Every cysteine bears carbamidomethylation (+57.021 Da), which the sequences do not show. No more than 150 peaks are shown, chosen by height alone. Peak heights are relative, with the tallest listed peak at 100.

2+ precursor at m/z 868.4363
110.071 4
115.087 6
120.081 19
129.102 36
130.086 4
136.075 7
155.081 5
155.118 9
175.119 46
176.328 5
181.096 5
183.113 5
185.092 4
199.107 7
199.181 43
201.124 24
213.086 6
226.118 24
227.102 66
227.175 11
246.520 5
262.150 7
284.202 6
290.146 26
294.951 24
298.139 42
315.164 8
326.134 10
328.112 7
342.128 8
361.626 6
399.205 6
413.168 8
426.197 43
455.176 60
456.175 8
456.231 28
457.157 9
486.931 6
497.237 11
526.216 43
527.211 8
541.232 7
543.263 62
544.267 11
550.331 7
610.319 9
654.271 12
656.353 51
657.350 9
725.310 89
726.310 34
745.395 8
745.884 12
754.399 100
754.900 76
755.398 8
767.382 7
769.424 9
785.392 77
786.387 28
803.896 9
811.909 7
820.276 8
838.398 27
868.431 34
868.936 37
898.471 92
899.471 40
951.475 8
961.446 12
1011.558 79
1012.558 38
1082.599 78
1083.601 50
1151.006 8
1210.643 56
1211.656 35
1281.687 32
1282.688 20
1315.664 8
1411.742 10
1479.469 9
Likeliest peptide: (ac)-ADPEAQALLEISGHSR
Confidence: 99%
Chemical formula: C73H118N22O27
Explained intensity: 83%
Bond coverage: 15 of 15
Protein match: MTOR-associated protein MEAK7 (MEAK7, Q6P9B6)
Protein's organism: Homo sapiens
Order not shown by the fragments: none
Assignments: 110.071 Imm-H, 175.119 y1, 183.113 int IS-H2O, 185.092 int DP-CO, 199.107 int PE-CO, 199.181 int LL-CO, 201.124 int IS, 213.086 int DP, 227.102 int PE, 227.175 int LL, 262.150 y2, 298.139 a3, 326.134 b3, 342.128 int DPE, 399.205 y3, 413.168 int DPEA, 426.197 int PEAQ, 455.176 b4, 456.175 b4 M+1, 456.231 y4, 497.237 int PEAQA, 526.216 b5, 543.263 y5, 544.267 y5 M+1, 610.319 int PEAQAL, 654.271 b6, 656.353 y6, 657.350 y6 M+1, 725.310 b7, 726.310 b7 M+1, 745.395 y14-H2O^2, 745.884 y14-NH3^2, 754.399 y14^2, 754.900 y14^2 M+1, 755.398 y14^2 M+2, 767.382 y7-H2O, 785.392 y7, 811.909 y15^2, 838.398 b8, 868.431 parent^2, 868.936 parent^2 M+1, 898.471 y8, 899.471 y8 M+1, 951.475 b9, 1011.558 y9, 1012.558 y9 M+1, 1082.599 y10, 1083.601 y10 M+1, 1210.643 y11, 1211.656 y11 M+1, 1281.687 y12, 1282.688 y12 M+1

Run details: This one is from Homo sapiens. Acquired with HCD fragmentation.